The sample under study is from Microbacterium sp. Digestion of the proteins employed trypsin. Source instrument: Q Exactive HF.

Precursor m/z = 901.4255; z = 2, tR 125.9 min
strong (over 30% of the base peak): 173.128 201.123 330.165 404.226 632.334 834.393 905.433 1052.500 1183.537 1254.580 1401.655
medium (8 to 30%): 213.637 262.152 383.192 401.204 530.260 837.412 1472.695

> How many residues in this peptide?
17 residues in total.

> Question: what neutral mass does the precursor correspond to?
1800.836 Da, found by subtracting 1.00728 from the m/z and multiplying the difference by 2.

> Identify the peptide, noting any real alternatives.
{"SLEAFAMFASDLDAASR": "99%"}

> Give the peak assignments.
y2 (262.15), y4 (404.23), y6 (632.33), y8 (834.39), y9 (905.43), y10 (1052.50), y11 (1183.54), y12 (1254.58), y13 (1401.66), y14 (1472.70), b2 (201.12), b3 (330.17), b4 (401.20), b4-H2O (383.19), b5-H2O (530.26), a2 (173.13)

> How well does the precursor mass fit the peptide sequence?
Error +0.7 ppm vs. calculated m/z 901.4249.

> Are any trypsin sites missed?
Zero missed sites.

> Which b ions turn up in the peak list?
b2, b3 and b4.